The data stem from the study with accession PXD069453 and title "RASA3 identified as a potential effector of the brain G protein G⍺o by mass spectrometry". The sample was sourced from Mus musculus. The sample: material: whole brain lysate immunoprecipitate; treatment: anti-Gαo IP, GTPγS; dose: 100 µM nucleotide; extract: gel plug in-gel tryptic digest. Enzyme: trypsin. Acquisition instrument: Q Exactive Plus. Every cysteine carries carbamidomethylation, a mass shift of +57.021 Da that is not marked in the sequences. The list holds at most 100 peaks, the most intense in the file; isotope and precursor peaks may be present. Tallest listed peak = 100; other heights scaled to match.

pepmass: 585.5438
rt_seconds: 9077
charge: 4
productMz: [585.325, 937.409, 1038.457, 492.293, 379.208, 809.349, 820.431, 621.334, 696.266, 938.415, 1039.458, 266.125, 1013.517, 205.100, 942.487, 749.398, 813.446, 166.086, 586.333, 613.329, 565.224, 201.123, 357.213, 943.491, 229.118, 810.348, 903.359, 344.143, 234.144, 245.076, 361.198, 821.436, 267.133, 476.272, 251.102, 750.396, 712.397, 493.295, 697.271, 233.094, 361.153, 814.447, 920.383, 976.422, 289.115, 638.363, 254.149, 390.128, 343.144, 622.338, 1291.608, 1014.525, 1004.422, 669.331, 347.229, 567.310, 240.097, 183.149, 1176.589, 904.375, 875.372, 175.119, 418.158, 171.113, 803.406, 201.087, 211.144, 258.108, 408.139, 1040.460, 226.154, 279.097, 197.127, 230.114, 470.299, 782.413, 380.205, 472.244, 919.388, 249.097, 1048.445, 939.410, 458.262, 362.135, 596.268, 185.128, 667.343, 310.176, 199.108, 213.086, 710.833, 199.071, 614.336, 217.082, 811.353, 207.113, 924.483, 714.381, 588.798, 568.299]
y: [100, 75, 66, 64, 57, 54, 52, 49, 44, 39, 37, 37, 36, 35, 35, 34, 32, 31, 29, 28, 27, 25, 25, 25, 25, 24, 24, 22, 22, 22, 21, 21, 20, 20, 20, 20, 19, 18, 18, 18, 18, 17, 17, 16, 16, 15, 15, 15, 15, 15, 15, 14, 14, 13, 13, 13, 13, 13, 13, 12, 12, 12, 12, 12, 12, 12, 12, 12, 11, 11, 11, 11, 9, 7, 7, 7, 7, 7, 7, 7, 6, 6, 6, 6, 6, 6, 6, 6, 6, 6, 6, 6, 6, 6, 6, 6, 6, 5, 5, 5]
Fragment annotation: 234.14 is y2 +SK, 347.23 is y3 +L, 476.27 is y4 +Q[Deamidated], 613.33 is y5 +H, 712.40 is y6 +V, 813.45 is y7 +T, 942.49 is y8 +E, 1013.52 is y9 +A, 1176.59 is y10 +Y, 588.80 is y10(2+), 1291.61 is y11 +D, 710.83 is y12(2+) +E, 266.13 is b2 +HQ, 379.21 is b3 +I, 492.29 is b4 +L, 621.33 is b5 +E, 749.40 is b6 +Q, 820.43 is b7 +A, 458.26 is y4-H2O, 924.48 is y8-H2O, 249.10 is b2-NH3, 361.20 is b3-H2O, 803.41 is b7-NH3, 344.14 is int VED, 390.13 is int EDY-H2O, 408.14 is int EDY, 493.30 is b4 M+1, 614.34 is y5 M+1, 622.34 is b5 M+1, 750.40 is b6 M+1, 814.45 is y7 M+1, 821.44 is b7 M+1, 943.49 is y8 M+1, 1014.53 is y9 M+1
Interpretation: HQILEQAVEDYAETVHQ[Deamidated]LSK (secure)
Theoretical neutral mass: 2338.1441 Da
Share of listed intensity explained: 39%
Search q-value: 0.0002
Measured neutral mass: 2338.146 Da